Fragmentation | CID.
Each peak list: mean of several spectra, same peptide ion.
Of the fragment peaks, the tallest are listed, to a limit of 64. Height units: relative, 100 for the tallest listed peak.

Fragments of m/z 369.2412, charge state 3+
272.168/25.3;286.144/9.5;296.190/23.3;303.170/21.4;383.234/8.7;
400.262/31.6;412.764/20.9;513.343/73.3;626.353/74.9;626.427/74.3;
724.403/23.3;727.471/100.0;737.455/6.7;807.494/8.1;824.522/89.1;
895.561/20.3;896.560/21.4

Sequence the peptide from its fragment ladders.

The precursor, m/z 369.2412 with charge state 3+, has neutral mass 1104.702 Da.

y-ion ladder, read starting at the C-terminus, from H2O plus a proton (19.018):
y2 272.168: +253.150 = a gap that may be P + R (this step gives no order)
y3 400.262: +128.094 = K
y4 513.343: +113.081 = L/I
y5 626.427: +113.084 = L/I
y6 727.471: +101.044 = T
y7 824.522: +97.051 = P
y8 895.561: +71.039 = A
From the last y ion to the intact peptide (MH+): 210.15 = a gap that may be L/I + P (this step gives no order)

Together the steps give [210.15]APTLLK[253.150], with each open stretch written as its mass. Leu and Ile weigh the same, so both are written L.

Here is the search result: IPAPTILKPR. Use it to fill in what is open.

210.15 Da is IP, whose residues add up to 210.137.
253.150 Da is PR, whose residues add up to 253.154.
The peptide's calculated mass is 1104.702 Da.

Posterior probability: 99%
Fragment assignments:
727.471,y6
824.522,y7
626.427,y5
513.343,y4
400.262,y3
272.168,y2
896.560,y8 isotope
412.764,y7 2+
895.561,y8
383.234,y3-NH3
807.494,y7-NH3